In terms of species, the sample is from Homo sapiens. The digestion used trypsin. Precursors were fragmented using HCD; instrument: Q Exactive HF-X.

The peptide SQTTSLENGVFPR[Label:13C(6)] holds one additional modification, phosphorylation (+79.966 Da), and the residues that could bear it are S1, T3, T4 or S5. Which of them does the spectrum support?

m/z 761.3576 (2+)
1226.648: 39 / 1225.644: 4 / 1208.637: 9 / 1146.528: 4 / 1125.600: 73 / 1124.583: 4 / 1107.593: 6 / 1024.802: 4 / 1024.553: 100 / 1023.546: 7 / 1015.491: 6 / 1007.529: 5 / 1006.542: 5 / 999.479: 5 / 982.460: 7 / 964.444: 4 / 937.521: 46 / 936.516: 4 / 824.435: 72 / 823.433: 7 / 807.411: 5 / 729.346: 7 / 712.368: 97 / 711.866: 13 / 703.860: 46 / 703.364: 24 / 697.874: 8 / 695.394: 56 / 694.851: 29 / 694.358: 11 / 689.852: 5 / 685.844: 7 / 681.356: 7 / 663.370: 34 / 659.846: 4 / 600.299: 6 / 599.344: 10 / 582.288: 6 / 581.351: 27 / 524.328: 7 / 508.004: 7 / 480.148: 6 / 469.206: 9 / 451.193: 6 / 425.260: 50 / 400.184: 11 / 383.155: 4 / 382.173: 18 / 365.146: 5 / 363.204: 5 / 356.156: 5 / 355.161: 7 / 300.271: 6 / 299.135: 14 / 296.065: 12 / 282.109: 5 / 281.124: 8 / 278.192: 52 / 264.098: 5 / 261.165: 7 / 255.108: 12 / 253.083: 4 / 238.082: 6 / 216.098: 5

The modification resides on S1; written in full, S[Phospho]QTTSLENGVFPR[Label:13C(6)]. Putting the modification on S1 matches b2 at 296.065 and y11 at 1226.648; putting it on T3 does not. Judged by b2 at 296.065, y10 at 1125.600 and y11 at 1226.648, the fit is to S1 and not to T4. On the basis of y9 at 1024.553, y10 at 1125.600 and y11 at 1226.648, the site that fits is S1, not S5.

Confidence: 0.99
Peak assignments: y2-NH3 at 261.165, y2 at 278.192, b2 at 296.065, b3-H3PO4 at 299.135, b4-H3PO4 at 400.184, y3 at 425.260, b4-H2O at 480.148, y4 at 524.328, y5 at 581.351, b6-H3PO4 at 600.299, y6 at 695.394, prec-H3PO4^2 at 712.368, b7-H3PO4 at 729.346, y7-NH3 at 807.411, y7 at 824.435, y8 at 937.521, b10-H3PO4 at 999.479, y9-H2O at 1006.542, y9-NH3 at 1007.529, y9 at 1024.553, y10-H2O at 1107.593, y10 at 1125.600, y11-H2O at 1208.637, y11 at 1226.648